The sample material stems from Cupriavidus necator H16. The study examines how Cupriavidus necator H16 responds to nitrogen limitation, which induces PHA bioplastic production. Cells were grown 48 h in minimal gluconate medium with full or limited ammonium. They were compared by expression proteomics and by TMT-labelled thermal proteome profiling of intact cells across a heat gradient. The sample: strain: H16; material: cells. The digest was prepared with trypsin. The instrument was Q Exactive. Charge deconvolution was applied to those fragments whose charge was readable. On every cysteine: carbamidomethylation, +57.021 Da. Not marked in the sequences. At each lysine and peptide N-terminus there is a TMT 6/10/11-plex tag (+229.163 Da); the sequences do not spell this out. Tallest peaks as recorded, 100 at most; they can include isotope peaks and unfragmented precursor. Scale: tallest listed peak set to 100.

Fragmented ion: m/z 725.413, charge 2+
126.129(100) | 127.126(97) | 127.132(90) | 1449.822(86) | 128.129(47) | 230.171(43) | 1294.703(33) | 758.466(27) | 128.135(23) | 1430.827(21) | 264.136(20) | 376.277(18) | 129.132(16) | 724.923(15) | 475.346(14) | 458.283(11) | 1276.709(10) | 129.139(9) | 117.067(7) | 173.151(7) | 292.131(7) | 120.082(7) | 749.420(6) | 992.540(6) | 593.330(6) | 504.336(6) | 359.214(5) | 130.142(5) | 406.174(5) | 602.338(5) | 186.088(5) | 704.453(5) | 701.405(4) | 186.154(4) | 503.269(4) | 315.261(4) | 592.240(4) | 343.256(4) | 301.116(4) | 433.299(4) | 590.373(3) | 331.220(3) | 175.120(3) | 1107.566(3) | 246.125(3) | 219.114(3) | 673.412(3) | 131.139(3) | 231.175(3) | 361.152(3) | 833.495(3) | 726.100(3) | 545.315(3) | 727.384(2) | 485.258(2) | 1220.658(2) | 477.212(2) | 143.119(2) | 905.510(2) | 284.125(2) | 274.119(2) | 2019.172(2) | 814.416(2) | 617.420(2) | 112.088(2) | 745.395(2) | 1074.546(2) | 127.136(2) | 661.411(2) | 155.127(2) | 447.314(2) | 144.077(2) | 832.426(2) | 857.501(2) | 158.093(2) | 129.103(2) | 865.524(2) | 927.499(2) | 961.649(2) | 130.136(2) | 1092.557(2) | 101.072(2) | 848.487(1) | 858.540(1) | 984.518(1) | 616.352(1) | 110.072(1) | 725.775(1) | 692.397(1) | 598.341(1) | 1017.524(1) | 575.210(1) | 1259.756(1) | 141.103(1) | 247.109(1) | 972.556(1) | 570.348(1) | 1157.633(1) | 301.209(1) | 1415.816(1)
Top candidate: LDSGVGVCGK (99%)
Modified residues: only the fixed ones; Chemical formula: C56[13C]8H110N14[15N]2O19S; Calculated monoisotopic mass: 1448.8063 Da; Intensity explained: 67%; Backbone bonds with an ion: 9 of 9; Protein: Metalloprotease TldD (tldD, Q0KCK6); Protein's organism: Cupriavidus necator; Precursor neutral mass: 1448.811 Da; Order not fixed by the main ion series: none
Fragment assignments:
126.13,tag reporter
127.13,tag reporter
127.13,tag reporter
127.14,tag reporter
128.13,tag reporter
128.14,tag reporter
129.13,tag reporter
129.14,tag reporter
130.14,tag reporter
130.14,tag reporter
131.14,tag reporter
230.17,whole tag
231.18,whole tag+i
315.26,a1
343.26,b1
376.28,y1
433.30,y2
458.28,b2
545.32,b3
593.33,y3
602.34,b4
673.41,a5
692.40,y4
701.41,b5
749.42,y5
848.49,y6
857.50,b7
905.51,y7
992.54,y8
1017.52,b8
1074.55,b9
1107.57,y9
1449.82,prec